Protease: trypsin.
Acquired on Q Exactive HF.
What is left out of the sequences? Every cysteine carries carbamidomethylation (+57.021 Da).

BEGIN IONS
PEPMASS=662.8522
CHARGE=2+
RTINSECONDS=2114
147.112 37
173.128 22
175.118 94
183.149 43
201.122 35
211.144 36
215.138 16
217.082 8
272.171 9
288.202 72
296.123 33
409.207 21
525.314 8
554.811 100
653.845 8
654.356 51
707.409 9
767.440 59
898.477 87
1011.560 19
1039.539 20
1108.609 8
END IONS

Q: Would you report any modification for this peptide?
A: No, nothing to report.

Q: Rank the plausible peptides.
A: ESPLMIEHIQK [very high]

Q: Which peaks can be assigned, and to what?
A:
554.811 y9++
898.477 y7
767.440 y6
654.356 y5
183.149 internal-PL-CO
147.112 y1
211.144 internal-PL
296.123 b3-H2O
409.207 b4-H2O
1011.560 y8
653.845 p-H2O++
217.082 b2
1108.609 y9
525.314 y4

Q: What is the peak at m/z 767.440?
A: At m/z 767.440 the ion is y6, which denotes the last 6 residues (IEHIQK), charge 1+.

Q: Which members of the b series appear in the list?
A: b2.